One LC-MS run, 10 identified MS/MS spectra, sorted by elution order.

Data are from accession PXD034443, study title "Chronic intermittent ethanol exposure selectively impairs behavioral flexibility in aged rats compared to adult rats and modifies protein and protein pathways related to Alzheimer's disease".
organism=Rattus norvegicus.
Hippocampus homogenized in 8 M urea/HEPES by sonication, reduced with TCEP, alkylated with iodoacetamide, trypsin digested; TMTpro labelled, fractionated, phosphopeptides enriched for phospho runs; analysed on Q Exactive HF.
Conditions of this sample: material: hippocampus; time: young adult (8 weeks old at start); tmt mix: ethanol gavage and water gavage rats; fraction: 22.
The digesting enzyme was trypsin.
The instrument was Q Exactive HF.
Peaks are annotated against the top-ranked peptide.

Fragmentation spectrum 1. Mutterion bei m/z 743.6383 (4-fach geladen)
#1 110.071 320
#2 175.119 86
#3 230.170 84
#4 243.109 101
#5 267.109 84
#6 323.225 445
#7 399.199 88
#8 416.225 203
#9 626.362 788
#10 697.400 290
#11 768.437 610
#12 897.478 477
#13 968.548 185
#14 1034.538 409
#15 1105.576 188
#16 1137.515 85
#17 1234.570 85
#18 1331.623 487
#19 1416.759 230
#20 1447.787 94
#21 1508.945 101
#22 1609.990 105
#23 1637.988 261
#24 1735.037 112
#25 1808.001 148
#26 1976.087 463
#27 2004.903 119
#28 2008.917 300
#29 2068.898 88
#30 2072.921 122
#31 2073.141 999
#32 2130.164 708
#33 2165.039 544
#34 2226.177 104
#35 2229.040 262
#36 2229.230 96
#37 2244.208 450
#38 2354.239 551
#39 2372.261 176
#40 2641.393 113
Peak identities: 175.12 y1+, 416.23 y4+, 626.36 y6+, 697.40 y7+, 768.44 y8+, 897.48 y9+, 1034.54 y10+, 1105.58 y11+, 1416.76 y14+, 399.20 y4-NH3+, 110.07 imm. H
Candidates:
  (tmtpro)-AGGGSGGGVQNGPPASPTLAHEAAPLPSGR (0.90)
Mods: a TMTpro tag on the N-terminus; Monoisotopic mass: 2970.5232 Da; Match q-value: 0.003; Protein: MAP/microtubule affinity-regulating kinase 4 (Mark4, D4A6T9); Location: 579-608; Taxon: Rattus norvegicus; Order not shown by the fragments: A1-S16, P17-L19, P25-L26, P27-G29

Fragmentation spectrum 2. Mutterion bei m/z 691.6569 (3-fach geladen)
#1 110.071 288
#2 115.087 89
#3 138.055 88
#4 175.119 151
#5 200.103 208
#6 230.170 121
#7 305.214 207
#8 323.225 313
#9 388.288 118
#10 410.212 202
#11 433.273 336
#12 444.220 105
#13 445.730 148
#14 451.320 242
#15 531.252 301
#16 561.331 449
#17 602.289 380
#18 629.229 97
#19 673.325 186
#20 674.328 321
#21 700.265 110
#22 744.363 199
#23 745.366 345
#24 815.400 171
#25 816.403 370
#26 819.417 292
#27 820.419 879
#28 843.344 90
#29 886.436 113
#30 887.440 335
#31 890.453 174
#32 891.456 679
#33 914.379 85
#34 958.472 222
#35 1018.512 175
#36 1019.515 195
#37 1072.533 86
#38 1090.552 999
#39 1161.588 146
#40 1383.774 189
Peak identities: 175.12 y1+, 629.23 y5+, 700.27 y6+, 433.27 b1+, 561.33 b2+, 819.42 b4+, 890.45 b5+, 1018.51 b6+, 444.22 y4-H3PO4+, 531.25 y5-H3PO4+, 602.29 y6-H3PO4+, 673.33 y7-H3PO4+, 744.36 y8-H3PO4+, 815.40 y9-H3PO4+, 886.44 y10-H3PO4+, 305.21 tag ion, 1019.52 b6+ M+1
Candidates:
  (tmtpro)-QQEEAQAAAAAASAES(ph)R (0.95)
Mods: a TMTpro tag on the N-terminus and phosphorylation on S16; Monoisotopic mass: 2071.9496 Da; Order not shown by the fragments: S13-S16

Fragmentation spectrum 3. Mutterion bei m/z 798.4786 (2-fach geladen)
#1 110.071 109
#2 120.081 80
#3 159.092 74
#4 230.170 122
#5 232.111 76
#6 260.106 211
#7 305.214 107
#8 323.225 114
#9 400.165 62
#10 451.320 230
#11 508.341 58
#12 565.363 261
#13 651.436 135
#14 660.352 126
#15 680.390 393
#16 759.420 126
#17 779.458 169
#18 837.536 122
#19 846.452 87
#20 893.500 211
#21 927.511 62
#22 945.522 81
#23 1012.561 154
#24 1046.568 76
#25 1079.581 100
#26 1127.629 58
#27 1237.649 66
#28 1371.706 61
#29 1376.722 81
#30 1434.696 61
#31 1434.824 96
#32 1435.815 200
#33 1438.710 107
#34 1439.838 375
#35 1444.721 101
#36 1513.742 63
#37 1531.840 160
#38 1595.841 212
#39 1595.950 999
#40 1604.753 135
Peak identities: 451.32 y1+, 651.44 y3+, 837.54 y5+, 660.35 b3+, 759.42 b4+, 846.45 b5+, 945.52 b6+, 1046.57 b7+, 927.51 b6-H2O+, 1127.63 b8-H2O+, 1595.95 precursor+, 305.21 tag ion
Candidates:
  (tmtpro)-PEEVSVTVK(tmtpro) (0.99)
Mods: a TMTpro tag on the N-terminus and a TMTpro tag on K9; Monoisotopic mass: 1594.9427 Da; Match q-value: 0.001; Protein: Clathrin heavy chain 1 (Cltc, P11442); Location: 985-993; Taxon: Rattus norvegicus; Order not shown by the fragments: P1-E3

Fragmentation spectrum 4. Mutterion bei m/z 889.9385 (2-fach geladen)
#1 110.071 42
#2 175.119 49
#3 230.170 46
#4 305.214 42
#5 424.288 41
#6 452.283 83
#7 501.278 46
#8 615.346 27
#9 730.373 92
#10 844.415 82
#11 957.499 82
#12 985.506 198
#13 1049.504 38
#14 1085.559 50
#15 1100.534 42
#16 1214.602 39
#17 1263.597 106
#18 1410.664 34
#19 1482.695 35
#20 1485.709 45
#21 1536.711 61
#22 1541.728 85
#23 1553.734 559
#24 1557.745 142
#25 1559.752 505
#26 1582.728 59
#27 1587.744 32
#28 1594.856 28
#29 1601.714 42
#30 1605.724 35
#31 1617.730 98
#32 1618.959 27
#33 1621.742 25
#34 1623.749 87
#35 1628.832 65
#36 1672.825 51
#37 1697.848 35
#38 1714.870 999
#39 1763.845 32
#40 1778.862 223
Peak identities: 175.12 y1+, 1049.50 y9+, 452.28 b1+, 615.35 b2+, 730.37 b3+, 844.42 b4+, 957.50 b5+, 1085.56 b6+, 1214.60 b7+, 501.28 y5-CH4SO+, 985.51 y9-CH4SO+, 1100.53 y10-CH4SO+, 1263.60 y11-CH4SO+, 1587.74 b11-NH3+, 424.29 a1+, 1778.86 precursor+, 305.21 tag ion
Candidates:
  (tmtpro)-FYDNIQEM(ox)VGSR (0.90)
Mods: a TMTpro tag on the N-terminus and oxidation on M8; Monoisotopic mass: 1777.8630 Da; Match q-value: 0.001; Protein: Sodium- and chloride-dependent GABA transporter 1 (Slc6a1, P23978); Location: 480-491; Taxon: Rattus norvegicus; Order not shown by the fragments: M8-S11

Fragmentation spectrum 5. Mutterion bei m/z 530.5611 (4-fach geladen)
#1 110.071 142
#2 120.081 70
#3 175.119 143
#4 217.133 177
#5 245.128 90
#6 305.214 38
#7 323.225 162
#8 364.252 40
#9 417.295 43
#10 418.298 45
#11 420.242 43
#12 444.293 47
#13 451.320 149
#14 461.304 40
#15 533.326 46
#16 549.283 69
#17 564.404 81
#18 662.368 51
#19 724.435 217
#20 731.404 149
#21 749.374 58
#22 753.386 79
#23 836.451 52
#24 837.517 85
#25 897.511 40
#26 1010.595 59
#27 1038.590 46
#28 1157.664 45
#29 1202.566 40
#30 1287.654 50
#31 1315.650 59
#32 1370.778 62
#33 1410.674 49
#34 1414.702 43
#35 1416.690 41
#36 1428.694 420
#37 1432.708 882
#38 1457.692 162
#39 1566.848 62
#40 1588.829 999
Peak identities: 451.32 y1+, 564.40 y2+, 724.44 y3+, 837.52 y4+, 1370.78 y9+, 110.07 imm. H, 120.08 imm. F, 305.21 tag ion
Candidates:
  (tmtpro)-PFLSPLEGHIC(cam)LK(tmtpro) (0.90)
Mods: a TMTpro tag on the N-terminus, carbamidomethylation on C11 and a TMTpro tag on K13; Monoisotopic mass: 2118.2157 Da; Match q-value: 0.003; Order not shown by the fragments: P1-S4, P5-H9

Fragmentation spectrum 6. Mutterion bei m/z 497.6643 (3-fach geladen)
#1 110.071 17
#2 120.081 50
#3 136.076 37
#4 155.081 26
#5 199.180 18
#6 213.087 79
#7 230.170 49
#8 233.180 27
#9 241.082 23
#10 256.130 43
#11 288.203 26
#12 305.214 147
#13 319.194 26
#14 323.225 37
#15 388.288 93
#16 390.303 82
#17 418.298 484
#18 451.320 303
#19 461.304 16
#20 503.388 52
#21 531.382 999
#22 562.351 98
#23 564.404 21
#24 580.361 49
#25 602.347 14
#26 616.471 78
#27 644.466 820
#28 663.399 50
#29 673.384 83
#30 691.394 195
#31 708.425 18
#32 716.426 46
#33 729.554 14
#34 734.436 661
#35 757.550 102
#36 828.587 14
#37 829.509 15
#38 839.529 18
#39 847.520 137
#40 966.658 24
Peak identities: 451.32 y1+, 580.36 y2+, 663.40 y3+, 734.44 y4+, 847.52 y5+, 418.30 b1+, 531.38 b2+, 644.47 b3+, 757.55 b4+, 828.59 b5+, 562.35 y2-H2O+, 716.43 y4-H2O+, 829.51 y5-H2O+, 390.30 a1+, 503.39 a2+, 616.47 a3+, 729.55 a4+, 155.08 int. AT(-h2o), 213.09 int. T(-h2o)E, 305.21 tag ion
Candidates:
  (tmtpro)-LLLIAT(-h2o)EK(tmtpro) (0.90)
Mods: a TMTpro tag on the N-terminus, dehydration on T6 and a TMTpro tag on K8; Monoisotopic mass: 1489.9729 Da; Order not shown by the fragments: none

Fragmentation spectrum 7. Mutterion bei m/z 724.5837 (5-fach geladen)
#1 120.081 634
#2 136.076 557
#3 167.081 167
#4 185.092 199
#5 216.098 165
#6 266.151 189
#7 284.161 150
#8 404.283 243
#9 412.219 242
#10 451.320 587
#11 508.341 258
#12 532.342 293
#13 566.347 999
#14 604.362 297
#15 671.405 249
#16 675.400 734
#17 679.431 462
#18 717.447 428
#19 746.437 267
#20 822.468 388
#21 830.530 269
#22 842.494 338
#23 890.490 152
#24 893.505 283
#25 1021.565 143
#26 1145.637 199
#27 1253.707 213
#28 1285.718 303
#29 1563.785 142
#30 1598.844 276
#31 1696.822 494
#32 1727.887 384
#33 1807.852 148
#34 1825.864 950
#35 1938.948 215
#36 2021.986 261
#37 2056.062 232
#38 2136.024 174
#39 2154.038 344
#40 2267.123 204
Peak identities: 451.32 y1+, 566.35 y2+, 679.43 y3+, 842.49 y4+, 1253.71 y8+, 404.28 b1+, 532.34 b2+, 746.44 b4+, 890.49 b6+, 1696.82 b13+, 1825.86 b14+, 1938.95 b15+, 2154.04 b17+, 2267.12 b18+, 1285.72 b10-H3PO4+, 1563.79 b12-H2O+, 1598.84 b13-H3PO4+, 1727.89 b14-H3PO4+, 1807.85 b14-H2O+, 2021.99 b16-H2O+, 2056.06 b17-H3PO4+, 2136.02 b17-H2O+, 167.08 int. PS-H2O, 185.09 int. PS, 216.10 int. TN, 266.15 int. VPS-H2O, 284.16 int. VPS, 412.22 int. PSVQ, 136.08 imm. Y
Candidates:
  (tmtpro)-VQVDGSIGRS(ph)PTDEITNLVPSVQYLDK(tmtpro) (0.90)
Mods: a TMTpro tag on the N-terminus, phosphorylation on S10 and a TMTpro tag on K27; Monoisotopic mass: 3617.8839 Da; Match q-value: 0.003; Protein: Adenylate cyclase type 9 (Adcy9, M0R5U4); Location: 1284-1310; Taxon: Rattus norvegicus; Order not shown by the fragments: V3-D4, G5-S6, I7-D13, T16-N17, P20-Q23

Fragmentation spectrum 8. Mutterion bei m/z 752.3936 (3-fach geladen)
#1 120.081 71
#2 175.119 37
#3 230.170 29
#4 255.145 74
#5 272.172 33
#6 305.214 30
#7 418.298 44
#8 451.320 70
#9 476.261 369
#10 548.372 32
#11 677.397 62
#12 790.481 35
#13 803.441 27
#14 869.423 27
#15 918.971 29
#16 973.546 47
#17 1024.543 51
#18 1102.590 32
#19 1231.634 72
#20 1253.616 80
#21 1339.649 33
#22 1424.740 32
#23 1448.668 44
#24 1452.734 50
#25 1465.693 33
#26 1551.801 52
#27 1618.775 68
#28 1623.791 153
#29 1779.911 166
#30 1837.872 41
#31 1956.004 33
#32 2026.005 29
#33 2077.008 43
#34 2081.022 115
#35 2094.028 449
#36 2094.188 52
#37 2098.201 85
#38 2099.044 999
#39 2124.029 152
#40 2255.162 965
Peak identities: 175.12 y1+, 272.17 y2+, 476.26 y4+, 803.44 y7+, 973.55 y9+, 1102.59 y10+, 1231.63 y11+, 1465.69 y13+, 1837.87 y16+, 418.30 b1+, 677.40 b3+, 790.48 b4+, 1024.54 b6+, 1339.65 b9+, 1452.73 b10+, 1551.80 b11+, 1779.91 b13+, 255.15 y2-NH3+, 1448.67 y13-NH3+, 1424.74 a10+, 2255.16 precursor+, 120.08 imm. F, 305.21 tag ion
Candidates:
  (tmtpro)-LMQIPDEEGIVIDGFPR + a sodium ion in place of a proton (+21.982 Da) (site open) (0.90)
Protein: Adenylate kinase 5 (Ak5, A0A8I6GL77); Location: 262-278; Taxon: Rattus norvegicus

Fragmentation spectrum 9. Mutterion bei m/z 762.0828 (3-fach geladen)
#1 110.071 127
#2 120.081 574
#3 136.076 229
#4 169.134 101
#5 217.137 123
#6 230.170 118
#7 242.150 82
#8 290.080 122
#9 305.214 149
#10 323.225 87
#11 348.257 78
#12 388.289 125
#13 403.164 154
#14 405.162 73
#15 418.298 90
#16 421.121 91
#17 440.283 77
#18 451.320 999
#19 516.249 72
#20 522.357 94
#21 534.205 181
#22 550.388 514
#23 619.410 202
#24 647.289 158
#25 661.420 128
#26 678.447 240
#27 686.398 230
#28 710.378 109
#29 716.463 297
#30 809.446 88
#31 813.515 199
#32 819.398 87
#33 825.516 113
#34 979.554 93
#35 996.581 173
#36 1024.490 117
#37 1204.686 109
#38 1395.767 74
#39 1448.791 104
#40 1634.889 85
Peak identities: 451.32 y1+, 550.39 y2+, 678.45 y3+, 825.52 y4+, 996.58 y6+, 405.16 b3+, 534.21 b4+, 647.29 b5+, 661.42 y3-NH3+, 979.55 y6-NH3+, 217.14 a2+, 242.15 int. LQ, 290.08 int. C(cam)E, 403.16 int. C(cam)EI, 421.12 int. MC(cam)E, 516.25 int. C(cam)EIL, 120.08 imm. F, 305.21 tag ion
Candidates:
  IMC(cam)EILSSLQIGNFQVK(tmtpro) (0.99)
Mods: carbamidomethylation on C3 and a TMTpro tag on K17; Monoisotopic mass: 2283.2292 Da; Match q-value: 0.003; Protein: Histidine--tRNA ligase, cytoplasmic (Hars1, Q4QQV4); Location: 194-210; Taxon: Rattus norvegicus; Order not shown by the fragments: I1-C3, L6-I11, G12-N13

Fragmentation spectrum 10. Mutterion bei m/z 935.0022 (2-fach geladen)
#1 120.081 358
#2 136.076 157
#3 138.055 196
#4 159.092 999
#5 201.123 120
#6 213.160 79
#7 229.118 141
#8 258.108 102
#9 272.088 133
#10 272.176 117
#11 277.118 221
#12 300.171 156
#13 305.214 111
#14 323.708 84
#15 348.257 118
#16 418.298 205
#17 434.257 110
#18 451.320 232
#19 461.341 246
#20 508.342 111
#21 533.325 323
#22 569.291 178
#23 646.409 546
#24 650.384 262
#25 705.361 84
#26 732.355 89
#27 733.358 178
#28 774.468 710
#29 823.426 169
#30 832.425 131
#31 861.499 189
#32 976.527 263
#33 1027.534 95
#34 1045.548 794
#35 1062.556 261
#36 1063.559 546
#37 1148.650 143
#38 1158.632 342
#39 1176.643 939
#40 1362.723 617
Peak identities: 434.26 b1+, 533.33 b2+, 646.41 b3+, 774.47 b4+, 861.50 b5+, 976.53 b6+, 1063.56 b7+, 1176.64 b8+, 1362.72 b9+, 277.12 y2-H2O+, 1045.55 b7-H2O+, 1158.63 b8-H2O+, 1148.65 a8+, 201.12 int. SL, 213.16 int. VI, 229.12 int. VE, 272.18 int. LW-CO, 300.17 int. LW, 120.08 imm. F, 159.09 imm. W, 305.21 tag ion
Candidates:
  (tmtpro)-EVIQSDSLWLVEF (0.99)
Mods: a TMTpro tag on the N-terminus; Monoisotopic mass: 1867.9892 Da; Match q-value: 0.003; Protein: Protein disulfide-isomerase A6 (Pdia6, Q63081); Location: 38-50; Taxon: Rattus norvegicus; Order not shown by the fragments: L10-F13